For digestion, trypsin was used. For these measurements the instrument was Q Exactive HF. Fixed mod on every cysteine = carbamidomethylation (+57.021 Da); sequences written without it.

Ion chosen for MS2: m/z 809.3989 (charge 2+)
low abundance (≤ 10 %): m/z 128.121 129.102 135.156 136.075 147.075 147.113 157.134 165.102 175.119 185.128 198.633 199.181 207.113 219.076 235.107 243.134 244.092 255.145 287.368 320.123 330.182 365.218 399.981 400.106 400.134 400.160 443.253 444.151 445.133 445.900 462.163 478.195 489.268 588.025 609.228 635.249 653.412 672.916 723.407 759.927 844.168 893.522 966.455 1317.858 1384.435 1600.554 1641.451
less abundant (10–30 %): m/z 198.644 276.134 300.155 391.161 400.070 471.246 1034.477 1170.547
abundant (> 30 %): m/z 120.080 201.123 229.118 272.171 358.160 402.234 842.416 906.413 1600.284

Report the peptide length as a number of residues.
Residues: 13.

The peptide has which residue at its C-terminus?
It is arginine (R).

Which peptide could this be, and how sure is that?
DIEIIQPQFM(ox)DPR - secure

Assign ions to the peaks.
imm. F at 120.080; y_1 at 175.119; a_2 at 201.123; b_2 at 229.118; internal IE at 243.134; y_2-NH3 at 255.145; y_2 at 272.171; internal QF at 276.134; b_3 at 358.160; a_4 at 443.253; b_4 at 471.246; internal PQFM(ox)D at 635.249; y_7-CH4SO at 842.416; y_7 at 906.413; y_8 at 1034.477
Apparently also in the isolation window: LADFGFSNEFSPGTK [z=2] - y_1 at 147.113; b_2 at 185.128; b_3 at 300.155; y_4 at 402.234; y_5 at 489.268; y_9 at 966.455; y_11 at 1170.547